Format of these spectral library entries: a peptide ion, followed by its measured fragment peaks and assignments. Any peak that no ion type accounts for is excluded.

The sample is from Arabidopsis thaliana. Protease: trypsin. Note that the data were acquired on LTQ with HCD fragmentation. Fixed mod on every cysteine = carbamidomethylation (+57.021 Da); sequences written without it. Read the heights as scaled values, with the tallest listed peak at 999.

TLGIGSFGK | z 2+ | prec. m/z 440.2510
120.081 279 imm(F)
129.102 277 y(1)-H2O
130.086 293 y(1)-NH3
147.113 476 y(1)
187.144 999 a(2)
197.128 52 b(2)-H2O
204.134 81 y(2)
215.139 170 b(2)
228.134 61 GIG internal
272.160 55 b(3)
292.129 65 GSF internal
351.202 89 y(3)
495.254 140 y(5)
665.361 400 y(7)
Match confidence: 0.99

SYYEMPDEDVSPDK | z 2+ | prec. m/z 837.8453
104.053 36 imm(M)
129.102 55 y(1)-H2O
136.075 850 imm(Y)
147.113 67 y(1)
185.092 29 SP internal
213.087 48 PD internal
223.107 811 a(2)
251.102 565 b(2)
262.140 43 y(2)
265.117 174 YE-CO internal
293.112 707 YE internal
299.138 53 YY-CO internal
327.132 53 YY internal
342.128 45 PDE internal
359.192 283 y(3)
396.155 49 b(3)-H2O
414.165 300 b(3)
424.152 110 YEM internal
446.223 345 y(4)
456.172 34 YYE internal
457.155 118 PDED internal
501.222 90 y(9)²⁺
515.209 72 a(4)
525.193 68 b(4)-H2O
543.206 248 b(4)
545.292 112 y(5)
556.221 57 PDEDV internal
566.743 78 y(10)²⁺
643.253 100 PDEDVS internal
660.317 63 y(6)
789.361 98 y(7)
904.387 47 y(8)
1001.440 999 y(9)
1132.480 278 y(10)
1261.522 131 y(11)
1424.578 100 y(12)
Match confidence: 0.99

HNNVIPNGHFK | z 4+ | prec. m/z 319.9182
110.071 470 imm(H)
120.081 999 imm(F)
129.102 756 y(1)-H2O
130.086 351 y(1)-NH3
147.112 777 y(1)
252.108 162 b(2)
277.151 82 y(2)-NH3
294.180 137 y(2)
309.130 98 NGH internal
348.141 274 b(3)-H2O
350.181 289 y(6)²⁺
366.150 320 b(3)
437.224 122 a(4)
465.218 351 b(4)
602.300 159 y(5)
Match confidence: 0.99

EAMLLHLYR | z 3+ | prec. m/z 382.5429
102.055 157 a(1)
104.053 563 imm(M)
110.071 313 imm(H)
136.076 394 imm(Y)
175.119 493 y(1)
183.076 155 b(2)-H2O
294.666 999 y(4)²⁺
338.181 210 y(2)
351.208 350 y(5)²⁺
407.749 299 y(6)²⁺
451.266 487 y(3)
473.269 176 y(7)²⁺
588.324 443 y(4)
701.409 233 y(5)
Match confidence: 0.99

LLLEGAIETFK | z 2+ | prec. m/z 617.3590
120.081 138 imm(F)
129.102 61 y(1)-H2O
147.112 77 y(1)
157.133 45 AI-CO internal
185.129 56 AI internal
199.180 999 a(2)
215.138 205 LE-CO internal
227.175 762 b(2)
242.149 46 GAI internal
243.133 275 LE internal
294.181 57 y(2)
300.154 132 LEG internal
340.257 66 b(3)
356.220 51 LLE internal
371.189 62 LEGA internal
395.229 131 y(3)
524.269 115 y(4)
637.356 58 y(5)
708.390 46 y(6)
765.413 409 y(7)
876.444 56 y(8)-H2O
894.455 321 y(8)
1007.542 417 y(9)
1120.629 56 y(10)
Match confidence: 0.99

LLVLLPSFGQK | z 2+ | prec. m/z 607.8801
101.071 48 imm(Q)
120.081 153 imm(F)
129.102 97 y(1)-H2O
130.086 41 y(1)-NH3
147.113 92 y(1)
185.164 234 LV-CO internal
199.180 684 a(2)
213.159 292 LV internal
227.175 999 b(2)
258.145 62 y(2)-NH3
326.243 530 b(3)
332.192 88 y(3)
411.330 80 a(4)
439.327 116 b(4)
479.257 69 y(4)
517.240 61 PSFGQ internal
566.289 44 y(5)
598.868 35 precursor-H2O²⁺
645.333 37 y(6)-H2O
646.321 37 y(6)-NH3
663.344 933 y(6)
776.429 311 y(7)
889.513 274 y(8)
988.581 244 y(9)
Match confidence: 0.99